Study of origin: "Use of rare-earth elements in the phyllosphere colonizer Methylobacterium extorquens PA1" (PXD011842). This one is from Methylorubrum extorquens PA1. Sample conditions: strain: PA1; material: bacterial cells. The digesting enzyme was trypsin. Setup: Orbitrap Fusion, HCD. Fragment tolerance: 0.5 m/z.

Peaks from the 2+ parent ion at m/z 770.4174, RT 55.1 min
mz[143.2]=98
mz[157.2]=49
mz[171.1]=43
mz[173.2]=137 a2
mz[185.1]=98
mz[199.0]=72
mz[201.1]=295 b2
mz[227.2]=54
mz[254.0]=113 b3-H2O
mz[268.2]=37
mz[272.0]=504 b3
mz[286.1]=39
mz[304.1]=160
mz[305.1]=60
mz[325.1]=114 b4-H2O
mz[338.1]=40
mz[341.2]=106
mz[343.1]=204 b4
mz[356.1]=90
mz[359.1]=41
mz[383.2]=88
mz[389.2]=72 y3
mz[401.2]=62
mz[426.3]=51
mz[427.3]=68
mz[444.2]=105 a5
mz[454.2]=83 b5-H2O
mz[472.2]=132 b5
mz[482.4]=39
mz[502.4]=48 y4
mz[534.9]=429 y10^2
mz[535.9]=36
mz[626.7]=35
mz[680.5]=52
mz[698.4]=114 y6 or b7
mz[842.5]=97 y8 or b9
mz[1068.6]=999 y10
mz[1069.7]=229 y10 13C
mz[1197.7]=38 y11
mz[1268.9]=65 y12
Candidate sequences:
* SLAAEPEGSPVILEK (confidence 0.99)
Modified residues: none
Elemental formula: C68H114N16O24
Error: +0.7 ppm
Intensity explained: 73%
Protein: Alpha-1,4-glucan:maltose-1-phosphate maltosyltransferase (glgE, A0A1S1P9N9)
Species: Methylorubrum extorquens
Precursor neutral mass: 1538.820 Da
Order taken from the database: S1-L2, P6-V11, L13-K15